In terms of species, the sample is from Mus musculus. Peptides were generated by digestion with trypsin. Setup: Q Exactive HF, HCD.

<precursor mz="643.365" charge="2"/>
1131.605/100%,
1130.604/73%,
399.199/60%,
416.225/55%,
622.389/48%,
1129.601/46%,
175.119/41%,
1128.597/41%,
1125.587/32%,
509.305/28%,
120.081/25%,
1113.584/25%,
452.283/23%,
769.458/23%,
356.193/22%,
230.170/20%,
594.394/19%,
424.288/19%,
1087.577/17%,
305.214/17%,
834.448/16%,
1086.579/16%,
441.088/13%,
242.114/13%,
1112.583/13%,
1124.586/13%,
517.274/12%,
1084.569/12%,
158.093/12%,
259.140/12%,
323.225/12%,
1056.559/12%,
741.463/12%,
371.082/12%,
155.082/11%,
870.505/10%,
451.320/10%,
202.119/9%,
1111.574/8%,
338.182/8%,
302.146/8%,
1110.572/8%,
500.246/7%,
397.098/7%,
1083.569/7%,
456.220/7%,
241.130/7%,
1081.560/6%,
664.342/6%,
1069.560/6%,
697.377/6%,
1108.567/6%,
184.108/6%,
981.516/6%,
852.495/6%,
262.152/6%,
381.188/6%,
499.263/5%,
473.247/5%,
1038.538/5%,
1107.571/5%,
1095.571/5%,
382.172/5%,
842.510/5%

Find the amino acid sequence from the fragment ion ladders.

The precursor ion (m/z 643.365, charge 2+) has a neutral mass of 1284.715 Da.

From the C-terminus, the y series, with water plus one proton (19.018) as its origin:
y1 175.119: +156.101 = R
y2 262.152: +87.033 = S
y4 416.225: +154.073 = possibly G + P
y5 517.274: +101.049 = T
y6 664.342: +147.068 = F
y8 834.448: +170.106 = possibly A + V, or G + L/I
What remains between the final y ion and the whole peptide (MH+)? 451.27 = F with the terminal +304.21

For the b series, read from the N-terminus and start from a proton (1.007):
b1 452.283: +451.276 = F with the terminal +304.21
b2 509.305: +57.022 = G
b3 622.389: +113.084 = L/I
b4 769.458: +147.069 = F
b5 870.505: +101.047 = T

Sequence with mass gaps: [+304.2071]-FGLFT<154.073>SR. Any L could be I.

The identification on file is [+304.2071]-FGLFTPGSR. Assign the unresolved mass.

PG weighs 154.074, for the gap of 154.073.
The whole peptide comes to 1284.715 Da, against 1284.715 measured.

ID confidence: 0.99
Identified fragments:
175.119 → y1
262.152 → y2
416.225 → y4
517.274 → y5
259.140 → y5²⁺
664.342 → y6
834.448 → y8
452.283 → b1
509.305 → b2
622.389 → b3
769.458 → b4
870.505 → b5
158.093 → y1-NH3
302.146 → y3-NH3
399.199 → y4-NH3
499.263 → y5-H2O
500.246 → y5-NH3
852.495 → b5-H2O
424.288 → a1
594.394 → a3
741.463 → a4
842.510 → a5
242.114 → internal-PGS
120.081 → immonium F
305.214 → tag ion